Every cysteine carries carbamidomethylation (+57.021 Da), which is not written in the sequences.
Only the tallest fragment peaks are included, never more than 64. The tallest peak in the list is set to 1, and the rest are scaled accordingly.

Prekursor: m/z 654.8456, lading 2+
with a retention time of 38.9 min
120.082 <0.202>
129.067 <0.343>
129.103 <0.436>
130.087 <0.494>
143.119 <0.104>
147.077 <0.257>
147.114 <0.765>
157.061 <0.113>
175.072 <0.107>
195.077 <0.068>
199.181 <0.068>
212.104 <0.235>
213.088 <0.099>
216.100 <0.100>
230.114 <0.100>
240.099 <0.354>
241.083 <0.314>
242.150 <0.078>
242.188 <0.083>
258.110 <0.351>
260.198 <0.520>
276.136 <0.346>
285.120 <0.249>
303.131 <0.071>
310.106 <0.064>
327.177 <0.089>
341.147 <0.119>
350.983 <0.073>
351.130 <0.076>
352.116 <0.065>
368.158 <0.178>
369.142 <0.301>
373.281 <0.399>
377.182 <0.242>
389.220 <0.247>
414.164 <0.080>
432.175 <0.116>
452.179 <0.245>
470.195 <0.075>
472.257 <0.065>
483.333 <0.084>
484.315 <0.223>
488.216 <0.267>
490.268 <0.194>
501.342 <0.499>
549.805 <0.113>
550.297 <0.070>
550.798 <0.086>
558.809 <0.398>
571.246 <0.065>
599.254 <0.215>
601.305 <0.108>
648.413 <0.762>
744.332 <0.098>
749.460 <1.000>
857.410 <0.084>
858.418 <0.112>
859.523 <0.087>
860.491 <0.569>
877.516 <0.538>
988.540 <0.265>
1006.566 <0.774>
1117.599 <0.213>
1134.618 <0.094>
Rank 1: SSQEQTFQLLK
Conf.: 99%
Modifications: none; Elemental formula: C57H93N15O20; Monoisotopic mass: 1307.6721 Da; Error: +3.4 ppm; Intensity explained: 74%; From protein: Tumor necrosis factor receptor superfamily member 11B (TNFRSF11B, O00300); Residues: 245-255; Taxon: Homo sapiens; Neutral mass: 1307.677 Da; Residues the ladder does not order: none
Peak annotations:
- 147.114: y1
- 260.198: y2
- 373.281: y3
- 501.342: y4
- 648.413: y5
- 749.460: y6
- 877.516: y7
- 1006.566: y8
- 1134.618: y9
- 175.072: b2
- 303.131: b3
- 432.175: b4
- 129.103: y1-H2O
- 130.087: y1-NH3
- 242.188: y2-H2O
- 483.333: y4-H2O
- 484.315: y4-NH3
- 860.491: y7-NH3
- 1117.599: y9-NH3
- 558.809: y9-H2O++
- 157.061: b2-H2O
- 285.120: b3-H2O
- 414.164: b4-H2O
- 147.077: a2
- 212.104: internal-QT-H2O
- 216.100: internal-SQ
- 230.114: internal-QT
- 240.099: internal-QE-H2O
- 242.150: internal-QL
- 258.110: internal-QE
- 276.136: internal-FQ
- 377.182: internal-QTF
- 389.220: internal-FQL
- 490.268: internal-TFQL
- 120.082: imm F

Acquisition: This one is from Homo sapiens. MS2 fragmentation method: HCD.